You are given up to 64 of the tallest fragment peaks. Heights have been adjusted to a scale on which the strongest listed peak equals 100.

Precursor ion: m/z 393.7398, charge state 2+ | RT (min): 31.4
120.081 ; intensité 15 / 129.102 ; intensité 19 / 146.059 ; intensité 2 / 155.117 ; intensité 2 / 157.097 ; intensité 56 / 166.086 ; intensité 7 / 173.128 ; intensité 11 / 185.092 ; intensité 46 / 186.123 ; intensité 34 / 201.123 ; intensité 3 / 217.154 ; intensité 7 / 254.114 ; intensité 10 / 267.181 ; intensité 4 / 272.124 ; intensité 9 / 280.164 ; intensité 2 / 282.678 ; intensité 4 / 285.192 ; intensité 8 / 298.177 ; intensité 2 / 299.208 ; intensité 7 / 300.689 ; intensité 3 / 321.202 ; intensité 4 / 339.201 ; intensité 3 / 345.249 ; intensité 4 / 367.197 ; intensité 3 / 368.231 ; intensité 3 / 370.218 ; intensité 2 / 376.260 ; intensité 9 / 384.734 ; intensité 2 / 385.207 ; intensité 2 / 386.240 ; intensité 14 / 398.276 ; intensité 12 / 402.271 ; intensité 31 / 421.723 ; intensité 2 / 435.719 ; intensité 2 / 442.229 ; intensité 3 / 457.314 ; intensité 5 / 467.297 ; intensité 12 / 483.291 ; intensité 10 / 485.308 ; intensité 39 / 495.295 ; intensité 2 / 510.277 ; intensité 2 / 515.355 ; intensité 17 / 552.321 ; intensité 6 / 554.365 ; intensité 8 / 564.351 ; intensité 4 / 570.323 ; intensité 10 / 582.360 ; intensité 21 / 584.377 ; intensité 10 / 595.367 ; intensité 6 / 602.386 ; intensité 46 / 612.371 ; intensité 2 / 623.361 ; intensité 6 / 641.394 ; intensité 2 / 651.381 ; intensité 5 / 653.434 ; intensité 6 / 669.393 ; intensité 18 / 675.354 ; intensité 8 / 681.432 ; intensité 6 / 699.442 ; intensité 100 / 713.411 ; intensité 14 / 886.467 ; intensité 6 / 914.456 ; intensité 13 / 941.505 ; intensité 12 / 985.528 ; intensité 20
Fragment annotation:
157.10  a2
173.13  int(SL-CO)
185.09  b2
186.12  int(GK)
201.12  int(SL)
217.15  y2
254.11  b3-H2O
272.12  b3
280.16  int(PSL-H2O)
285.19  int(GKV)
298.18  int(PSL)
299.21  int(LGK)
345.25  y3
367.20  b4-H2O
384.73  prec-H2O++
385.21  b4
386.24  int(SLGK)
398.28  int(LGKV)
402.27  y4
442.23  b5
483.29  int(PSLGK)
515.36  y5
570.32  b6
582.36  int(PSLGKV)
584.38  y6-H2O
602.39  y6
641.39  a7
651.38  b7-H2O
669.39  b7
681.43  y7-H2O
699.44  y7
Assignment: SPSLGKVV
Confidence: 0.99
Molecular formula: C35H63N9O11
Share of listed intensity explained: 67%
Backbone bonds with an ion: 7 of 7
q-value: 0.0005
Protein: G protein-regulated inducer of neurite outgrowth 1 (GPRIN1, Q7Z2K8)
Protein positions: 704-711
Neutral mass: 785.465 Da

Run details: Sampled organism(s): Homo sapiens. Sample conditions: strain: C1R.B*07:02; material: B-lymphoblastoid cells; genotype: transfected with HLA-B*07:02; treatment: uninfected; extract: HLA class I peptides immunopurified with W6/32 antibody; fraction: pool 3. Enzyme: none (no digestion step). Instrument: Q Exactive.